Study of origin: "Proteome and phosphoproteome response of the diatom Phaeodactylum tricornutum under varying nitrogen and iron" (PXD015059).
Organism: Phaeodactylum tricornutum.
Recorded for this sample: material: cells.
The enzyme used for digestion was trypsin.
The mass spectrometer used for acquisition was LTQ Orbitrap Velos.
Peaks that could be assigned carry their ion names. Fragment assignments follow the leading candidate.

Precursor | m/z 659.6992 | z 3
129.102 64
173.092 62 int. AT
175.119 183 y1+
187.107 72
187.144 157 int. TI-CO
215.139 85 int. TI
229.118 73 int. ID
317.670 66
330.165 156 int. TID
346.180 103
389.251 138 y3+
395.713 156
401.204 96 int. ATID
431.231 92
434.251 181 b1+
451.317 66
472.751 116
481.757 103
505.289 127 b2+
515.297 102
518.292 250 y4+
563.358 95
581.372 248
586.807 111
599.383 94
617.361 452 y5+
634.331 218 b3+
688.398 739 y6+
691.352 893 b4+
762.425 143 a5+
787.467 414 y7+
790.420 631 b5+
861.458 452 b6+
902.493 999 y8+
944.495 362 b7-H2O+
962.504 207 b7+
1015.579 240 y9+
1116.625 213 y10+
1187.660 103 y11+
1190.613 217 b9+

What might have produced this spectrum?
(+304.21)-EAEGVATIDVAVETLR, confident

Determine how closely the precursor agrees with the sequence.
Calculated m/z: 659.6984; error: +1.3 ppm.

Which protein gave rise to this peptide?
Uncharacterized protein (PTTT1_LOCUS47237, A0A8J9TLQ0), residues 223 to 238.